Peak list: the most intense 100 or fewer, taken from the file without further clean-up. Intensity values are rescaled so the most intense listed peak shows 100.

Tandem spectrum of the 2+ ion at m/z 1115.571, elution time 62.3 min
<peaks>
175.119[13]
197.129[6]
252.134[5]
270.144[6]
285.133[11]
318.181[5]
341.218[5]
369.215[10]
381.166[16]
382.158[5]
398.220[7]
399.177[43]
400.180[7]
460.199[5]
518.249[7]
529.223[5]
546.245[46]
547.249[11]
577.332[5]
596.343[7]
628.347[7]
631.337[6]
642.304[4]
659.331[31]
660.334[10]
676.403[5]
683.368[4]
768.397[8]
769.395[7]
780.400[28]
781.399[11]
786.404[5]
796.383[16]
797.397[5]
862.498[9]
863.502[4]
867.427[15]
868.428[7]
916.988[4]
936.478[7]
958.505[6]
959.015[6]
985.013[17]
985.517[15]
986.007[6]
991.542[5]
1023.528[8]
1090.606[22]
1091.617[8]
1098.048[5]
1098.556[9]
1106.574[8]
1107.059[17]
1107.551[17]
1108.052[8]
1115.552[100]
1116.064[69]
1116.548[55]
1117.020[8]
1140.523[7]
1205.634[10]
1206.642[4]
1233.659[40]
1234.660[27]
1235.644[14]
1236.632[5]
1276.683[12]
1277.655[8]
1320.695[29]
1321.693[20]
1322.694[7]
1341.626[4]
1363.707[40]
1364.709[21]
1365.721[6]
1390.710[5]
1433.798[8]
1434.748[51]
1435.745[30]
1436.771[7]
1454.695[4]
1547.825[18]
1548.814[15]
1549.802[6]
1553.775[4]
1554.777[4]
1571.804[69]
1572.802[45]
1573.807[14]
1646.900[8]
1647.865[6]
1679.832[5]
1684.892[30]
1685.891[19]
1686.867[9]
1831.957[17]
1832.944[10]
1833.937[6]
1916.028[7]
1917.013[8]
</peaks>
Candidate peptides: {"NFHFIHASADVESVVTSTIR": 0.99}
Formula: C99H152N28O31
Calculated monoisotopic mass: 2229.1178 Da
Bonds covered: 14 of 19
Observed mass: 2229.127 Da
Order taken from the database: N1-F2, S13-V14, T16-I19
Fragment matches:
- y1+, 175.119
- FH internal, 285.133
- b3-H2O+, 381.166
- HFI internal, 398.220
- b3+, 399.177
- b3+ isotope, 400.180
- a4+, 518.249
- b4-NH3+, 529.223
- b4+, 546.245
- b4+ isotope, 547.249
- y5+, 577.332
- a5+, 631.337
- b5-NH3+, 642.304
- b5+, 659.331
- b5+ isotope, 660.334
- y6+, 676.403
- a6+, 768.397
- a6+ isotope, 769.395
- y15++, 786.404
- b6+, 796.383
- y8+, 862.498
- y8+ isotope, 863.502
- b7+, 867.427
- b7+ isotope, 868.428
- y18++, 985.013
- y18++ isotope, 985.517
- y9+, 991.542
- y10+, 1090.606
- y10+ isotope, 1091.617
- prec-H2O++, 1106.574
- prec-NH3++, 1107.059
- prec-NH3++ isotope, 1107.551
- prec-NH3++ 2nd isotope, 1108.052
- b10+, 1140.523
- y11+, 1205.634
- y11+ isotope, 1206.642
- y12+, 1276.683
- y13+, 1363.707
- y13+ isotope, 1364.709
- y13+ 2nd isotope, 1365.721
- y14+, 1434.748
- y14+ isotope, 1435.745
- y15-H2O+, 1553.775
- y15-H2O+ isotope, 1554.777
- y15+, 1571.804
- y15+ isotope, 1572.802
- y15+ 2nd isotope, 1573.807
- y16+, 1684.892
- y16+ isotope, 1685.891
- y17+, 1831.957
Likely also present: ITVPTAVNLSPISGVPEEHIR/2 at m/z 1115.12, with y6+ 780.400, y9+ 1023.528, y11+ 1233.659, y12+ 1320.695, y14+ 1547.825, y18+ 1916.028

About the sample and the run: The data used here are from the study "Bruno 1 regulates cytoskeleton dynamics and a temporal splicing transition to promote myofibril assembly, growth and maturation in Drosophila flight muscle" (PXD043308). Species sampled: Drosophila melanogaster. Sample conditions: material: flight muscle. Protease used: trypsin. Acquisition: HCD on Q Exactive HF.